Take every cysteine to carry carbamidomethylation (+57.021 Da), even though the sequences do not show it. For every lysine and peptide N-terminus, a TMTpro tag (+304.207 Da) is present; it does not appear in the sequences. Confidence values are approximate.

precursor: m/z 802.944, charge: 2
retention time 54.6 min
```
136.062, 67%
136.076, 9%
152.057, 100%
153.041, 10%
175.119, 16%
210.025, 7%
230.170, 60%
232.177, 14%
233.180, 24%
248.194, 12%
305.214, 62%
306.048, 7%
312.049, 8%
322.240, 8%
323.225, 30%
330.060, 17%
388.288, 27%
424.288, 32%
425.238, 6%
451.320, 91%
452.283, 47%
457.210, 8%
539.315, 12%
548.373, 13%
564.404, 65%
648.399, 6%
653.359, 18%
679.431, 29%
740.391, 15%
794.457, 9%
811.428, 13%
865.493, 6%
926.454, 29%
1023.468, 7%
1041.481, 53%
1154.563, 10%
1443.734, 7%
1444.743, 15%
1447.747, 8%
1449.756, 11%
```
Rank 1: FSNSADDIK
P(correct): 99%
Explained intensity: 50%; Protein match: Chromobox protein homolog 5 (Cbx5, Q61686); Observed mass: 1603.873 Da
Marked peaks:
451.320 → y1
564.404 → y2
679.431 → y3
794.457 → y4
865.493 → y5
452.283 → b1
539.315 → b2
653.359 → b3
740.391 → b4
811.428 → b5
926.454 → b6
1041.481 → b7
1154.563 → b8
1023.468 → b7-H2O
424.288 → a1
305.214 → whole tag

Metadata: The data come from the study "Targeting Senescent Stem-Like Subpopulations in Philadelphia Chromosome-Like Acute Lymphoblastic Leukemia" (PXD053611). Organism(s): Mus musculus. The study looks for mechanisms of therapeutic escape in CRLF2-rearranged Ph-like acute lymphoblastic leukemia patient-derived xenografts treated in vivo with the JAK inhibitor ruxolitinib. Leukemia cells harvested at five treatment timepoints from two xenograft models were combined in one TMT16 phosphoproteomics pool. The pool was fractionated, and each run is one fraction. Experimental condition: run type: fraction series; material: leukemia cells from xenograft; health: CRLF2-rearranged Ph-like B-cell acute lymphoblastic leukemia; treatment: ruxolitinib in vivo; extract: TiO2 phosphopeptide enrichment; mixed channels: ruxolitinib 0, 3, 7, 28, 56 days in two xenograft models; fraction: 15. The protease used was trypsin. Instrument: Q Exactive HF (fragmentation by HCD).